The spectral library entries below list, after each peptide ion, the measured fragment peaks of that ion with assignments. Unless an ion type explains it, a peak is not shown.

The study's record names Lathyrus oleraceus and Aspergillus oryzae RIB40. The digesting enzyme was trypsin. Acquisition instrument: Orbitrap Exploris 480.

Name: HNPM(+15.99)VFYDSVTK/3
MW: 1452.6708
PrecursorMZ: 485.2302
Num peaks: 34
120.081 100 immonium F
129.102 9 y1-H2O+
130.087 4 y1-NH3+
136.076 25 immonium Y
147.113 7 y1+
203.068 2 DS internal
230.150 3 y2-H2O+
235.083 2 b2-NH3+
245.096 3 PM(+15.99) internal
248.160 20 y2+
248.602 26 b4++
252.109 28 b2+
279.098 4 YD internal
298.138 3 b5++
331.152 2 b3-H2O+
344.165 5 PM(+15.99)V internal
347.231 5 y3+
348.118 5 YDS-H2O internal
349.163 11 b3+
366.128 6 YDS internal
403.185 3 DSVT internal
430.214 2 y7++
434.261 13 y4+
463.897 6 precursor-CH4SO+++
496.197 40 b4+
531.270 5 b5-CH4SO+
549.289 22 y5+
567.270 10 a5+
595.267 37 b5+
694.343 3 y6-H2O+
712.353 50 y6+
742.339 4 b6+
859.420 17 y7+
958.495 3 y8+
Confidence: firm

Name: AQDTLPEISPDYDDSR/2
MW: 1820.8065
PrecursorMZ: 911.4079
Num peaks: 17
136.076 4 immonium Y
200.103 10 b2+
217.083 4 DT internal
262.151 10 y2+
315.130 8 b3+
398.168 11 b4-H2O+
416.180 11 b4+
501.268 6 a5+
511.252 6 b5-H2O+
529.265 7 b5+
647.283 4 y11++
655.273 5 y5+
867.355 12 y7+
954.380 17 y8+
1067.459 10 y9+
1293.558 100 y11+
1507.715 5 y13+
Confidence: firm

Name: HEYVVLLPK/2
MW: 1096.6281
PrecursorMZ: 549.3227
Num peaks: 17
129.103 22 y1-H2O+
130.087 14 y1-NH3+
136.076 11 immonium Y
147.114 24 y1+
226.155 19 y2-H2O+
239.114 9 a2+
244.166 100 y2+
263.140 15 YV internal
267.109 32 b2+
357.251 9 y3+
430.176 8 b3+
529.244 21 b4+
628.308 38 b5+
741.396 40 b6+
831.546 12 y7+
854.476 18 b7+
960.594 10 y8+
Confidence: firm

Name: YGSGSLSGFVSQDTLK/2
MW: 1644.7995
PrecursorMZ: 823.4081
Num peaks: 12
136.076 43 immonium Y
434.170 16 b5-H2O+
476.266 17 y4+
547.259 19 b6-H2O+
691.371 54 y6+
790.436 33 y7+
814.881 16 precursor-NH3++
937.507 27 y8+
994.529 66 y9+
1081.568 100 y10+
1194.637 28 y11+
1281.669 29 y12+
Confidence: firm

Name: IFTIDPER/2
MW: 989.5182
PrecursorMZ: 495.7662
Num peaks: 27
120.081 54 immonium F
175.119 12 y1+
187.144 8 TI-CO internal
197.129 2 TI-H2O internal
215.139 2 TI internal
221.128 4 FT-CO internal
227.104 1 PE internal
233.165 63 a2+
249.123 5 FT internal
261.160 24 b2+
330.167 2 TID internal
344.197 5 b3-H2O+
356.687 1 y6-H2O++
362.207 6 b3+
383.204 2 y3-H2O+
384.188 7 y3-NH3+
401.214 92 y3+
427.222 4 TIDP internal
430.218 14 y7-H2O++
486.759 4 precursor-H2O++
499.213 3 y4-NH3+
516.242 21 y4+
629.327 22 y5+
712.364 2 y6-H2O+
730.375 100 y6+
859.432 11 y7-H2O+
877.442 30 y7+
Confidence: firm